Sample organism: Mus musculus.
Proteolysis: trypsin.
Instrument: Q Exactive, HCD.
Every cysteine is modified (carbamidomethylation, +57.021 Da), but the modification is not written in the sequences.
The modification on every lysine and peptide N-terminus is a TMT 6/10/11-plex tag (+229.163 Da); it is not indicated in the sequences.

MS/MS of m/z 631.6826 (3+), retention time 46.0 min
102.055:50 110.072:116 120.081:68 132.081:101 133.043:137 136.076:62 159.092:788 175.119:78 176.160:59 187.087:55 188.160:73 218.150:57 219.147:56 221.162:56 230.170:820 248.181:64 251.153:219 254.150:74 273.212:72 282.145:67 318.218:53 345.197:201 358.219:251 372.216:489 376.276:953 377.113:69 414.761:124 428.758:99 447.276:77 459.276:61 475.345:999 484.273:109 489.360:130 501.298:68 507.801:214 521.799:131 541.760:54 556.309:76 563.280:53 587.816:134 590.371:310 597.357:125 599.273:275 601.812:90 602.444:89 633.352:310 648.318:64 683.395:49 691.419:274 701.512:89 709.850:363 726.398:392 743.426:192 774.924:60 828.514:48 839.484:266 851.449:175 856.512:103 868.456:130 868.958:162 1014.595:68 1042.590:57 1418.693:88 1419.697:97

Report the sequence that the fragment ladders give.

Precursor m/z 631.6826 at 3+ works out to 1892.026 Da neutral mass.

Take water plus a proton (19.018) as the start and read the y series from the C-terminus:
y1 376.276: +357.258 = K(+229.16)
y2 475.345: +99.069 = V
y3 590.371: +115.026 = D
y4 691.419: +101.048 = T
y5 851.449: +160.030 = C(+57.02)
From the end of the y ladder to the whole peptide (MH+): 1041.58 = residues not identified by this step

The b series goes from the N-terminus, and its starting value is a proton (1.007):
b1 345.197: +344.190 = D with the terminal +229.16
b2 501.298: +156.101 = R
b4 743.426: +242.128 = a gap (could be E + L/I, in either order)
b5 856.512: +113.086 = L/I
b6 1042.590: +186.078 = W
b? 1418.693: +376.103 = residues not identified by this step
The whole peptide (MH+ - H2O) lies 456.33 above the last b ion, matching a gap (could be K(+229.16) + V, in either order)

Result: DR<242.128>LWCTDVK, incomplete where a mass is shown. Leu and Ile weigh the same, so both are written L.

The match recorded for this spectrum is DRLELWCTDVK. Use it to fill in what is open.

242.128 Da is LE, whose residues add up to 242.127.
Total: 1892.023 Da calculated, 1892.026 Da from the precursor.

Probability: 0.99
Fragment assignments: {"y1": 376.276, "y2": 475.345, "y3": 590.371, "y4": 691.419, "y5": 851.449, "y10^2": 774.924, "b1": 345.197, "b2": 501.298, "b2^2": 251.153, "b4": 743.426, "b4^2": 372.216, "b5": 856.512, "b5^2": 428.758, "b6": 1042.590, "b6^2": 521.799, "b7^2": 601.812, "b9": 1418.693, "b9^2": 709.850, "b2-NH3": 484.273, "b3-NH3": 597.357, "b4-NH3": 726.398, "b5-NH3": 839.484, "a5": 828.514, "a6": 1014.595, "internal CTD": 377.113, "imm(E)": 102.055, "imm(C(cam))": 133.043, "imm(W)": 159.092, "tag ion": 230.170, "b9 M+1": 1419.697}